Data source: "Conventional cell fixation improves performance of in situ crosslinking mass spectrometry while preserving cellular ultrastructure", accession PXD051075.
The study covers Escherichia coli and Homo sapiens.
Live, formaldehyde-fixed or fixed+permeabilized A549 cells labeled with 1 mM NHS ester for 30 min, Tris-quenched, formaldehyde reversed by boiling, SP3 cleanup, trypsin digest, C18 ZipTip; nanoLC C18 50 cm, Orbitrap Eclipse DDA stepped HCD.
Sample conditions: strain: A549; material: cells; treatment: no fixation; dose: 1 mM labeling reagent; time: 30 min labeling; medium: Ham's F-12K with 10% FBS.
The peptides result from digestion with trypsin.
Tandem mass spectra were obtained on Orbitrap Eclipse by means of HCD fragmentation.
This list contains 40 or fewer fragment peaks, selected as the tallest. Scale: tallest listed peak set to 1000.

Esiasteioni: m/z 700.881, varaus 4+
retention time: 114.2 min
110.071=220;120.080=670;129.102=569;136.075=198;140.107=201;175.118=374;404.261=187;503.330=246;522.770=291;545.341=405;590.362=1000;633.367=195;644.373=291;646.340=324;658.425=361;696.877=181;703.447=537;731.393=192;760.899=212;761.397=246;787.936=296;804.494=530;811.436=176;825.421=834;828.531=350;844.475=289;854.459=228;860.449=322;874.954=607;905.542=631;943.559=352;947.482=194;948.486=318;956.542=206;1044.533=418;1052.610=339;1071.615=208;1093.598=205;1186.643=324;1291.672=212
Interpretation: KQLDSTIGIHPVC(+57.02)AEVFTTLSVTKR
Estimated confidence: firm
PTMs: carbamidomethylation on C13
Formula: C123H206N34O38S
Calculated monoisotopic mass: 2799.4953 Da
Explained intensity: 54%
Backbone bonds with an ion: 12 of 24
Organism: Homo sapiens
Precursor neutral mass: 2799.495 Da
Residues whose order the peaks leave open: K1-I9, P11-A14, T23-K24
Ions assigned:
  175.118 y1
  404.261 y3
  503.330 y4
  590.362 y5
  703.447 y6
  804.494 y7
  905.542 y8
  1052.610 y9
  854.459 y15^2
  956.542 b9
  1093.598 b10
  760.899 b14^2
  825.421 b15^2
  874.954 b16^2
  948.486 b17^2
  120.080 b2-H2O^2
  110.071 imm. H
  761.397 b14^2 M+1